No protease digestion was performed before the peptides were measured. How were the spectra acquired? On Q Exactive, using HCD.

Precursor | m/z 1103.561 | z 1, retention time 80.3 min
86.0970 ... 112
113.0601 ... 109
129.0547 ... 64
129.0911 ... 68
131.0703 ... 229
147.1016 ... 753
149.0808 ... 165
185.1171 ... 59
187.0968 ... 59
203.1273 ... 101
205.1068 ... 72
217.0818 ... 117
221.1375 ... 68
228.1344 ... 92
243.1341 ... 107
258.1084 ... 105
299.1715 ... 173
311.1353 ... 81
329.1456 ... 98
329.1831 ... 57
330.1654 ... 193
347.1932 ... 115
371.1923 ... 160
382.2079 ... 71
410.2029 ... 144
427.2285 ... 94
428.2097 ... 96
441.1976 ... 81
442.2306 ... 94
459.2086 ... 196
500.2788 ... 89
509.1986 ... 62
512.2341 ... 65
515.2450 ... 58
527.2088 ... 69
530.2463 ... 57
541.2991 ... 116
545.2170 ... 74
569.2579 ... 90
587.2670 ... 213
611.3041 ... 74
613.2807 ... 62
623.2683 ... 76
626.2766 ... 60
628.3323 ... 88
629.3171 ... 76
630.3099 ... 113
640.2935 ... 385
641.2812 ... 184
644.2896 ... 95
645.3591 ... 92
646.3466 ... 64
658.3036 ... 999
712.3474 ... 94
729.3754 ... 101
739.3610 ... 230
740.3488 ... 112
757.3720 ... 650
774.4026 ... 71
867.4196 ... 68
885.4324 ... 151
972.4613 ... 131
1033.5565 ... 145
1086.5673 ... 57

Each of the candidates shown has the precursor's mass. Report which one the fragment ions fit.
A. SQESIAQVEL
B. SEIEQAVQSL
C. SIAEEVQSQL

SEIEQAVQSL, candidate B. Ion types: b and y; matched: 1 for A, 11 for B and 5 for C.

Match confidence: 99%
Peak assignments: 86.0970 immonium L/I; 217.0818 b2; 228.1344 VQ internal; 243.1341 EI internal; 258.1084 EQ internal; 299.1715 QAV internal; 311.1353 EQA-H2O internal; 329.1456 EQA internal; 329.1831 y3-H2O; 330.1654 b3; 347.1932 y3; 371.1923 IEQ internal; 427.2285 QAVQ internal; 442.2306 IEQA internal; 459.2086 b4; 569.2579 b5-H2O; 587.2670 b5; 628.3323 y6-NH3; 630.3099 a6; 640.2935 b6-H2O; 641.2812 b6-NH3; 645.3591 y6; 658.3036 b6; 729.3754 a7; 739.3610 b7-H2O; 740.3488 b7-NH3; 757.3720 b7; 774.4026 y7; 867.4196 b8-H2O; 885.4324 b8; 972.4613 b9